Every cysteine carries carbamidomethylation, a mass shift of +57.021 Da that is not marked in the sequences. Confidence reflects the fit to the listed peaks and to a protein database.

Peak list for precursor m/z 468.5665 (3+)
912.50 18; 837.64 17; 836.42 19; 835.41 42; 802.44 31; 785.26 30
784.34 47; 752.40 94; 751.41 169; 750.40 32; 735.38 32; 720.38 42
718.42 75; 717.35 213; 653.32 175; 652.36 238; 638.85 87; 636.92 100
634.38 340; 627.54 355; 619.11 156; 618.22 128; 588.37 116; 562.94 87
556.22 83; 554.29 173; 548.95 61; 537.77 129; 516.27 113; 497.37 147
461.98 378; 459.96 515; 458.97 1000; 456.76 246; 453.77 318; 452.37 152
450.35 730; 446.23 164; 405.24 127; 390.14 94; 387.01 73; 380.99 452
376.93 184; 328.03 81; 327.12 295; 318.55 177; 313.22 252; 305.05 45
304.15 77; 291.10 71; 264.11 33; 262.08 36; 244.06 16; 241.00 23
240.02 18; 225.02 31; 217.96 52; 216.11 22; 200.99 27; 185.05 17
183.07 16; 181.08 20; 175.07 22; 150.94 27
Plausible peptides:
1. HSQYHVDGSLEK[Label:2H(4)]: 0.99
Modified residues: a SILAC label on K12
Formula: C60H86[2H]4N18O21
Bond coverage: 6 of 11
Species: Homo sapiens
Measured neutral mass: 1402.678 Da
Peaks accounted for: 652.36 -> y6, 751.41 -> y7, 225.02 -> b2, 516.27 -> b4, 376.93 -> b6++, 562.94 -> b10++, 627.54 -> b11++, 735.38 -> b6-NH3, 453.77 -> b8-H2O++, 497.37 -> b9-H2O++, 327.12 -> b5++ or y6++

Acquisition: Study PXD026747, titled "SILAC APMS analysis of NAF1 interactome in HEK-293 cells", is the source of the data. The analysed material came from Homo sapiens. Recorded for this sample: strain: Flp-In T-REx 293; material: cells; time: 3 h induction. The protein sample was treated with trypsin for digestion. These spectra were measured on LTQ Orbitrap Elite. Low-resolution MS/MS; allow 0.5 m/z on fragment masses.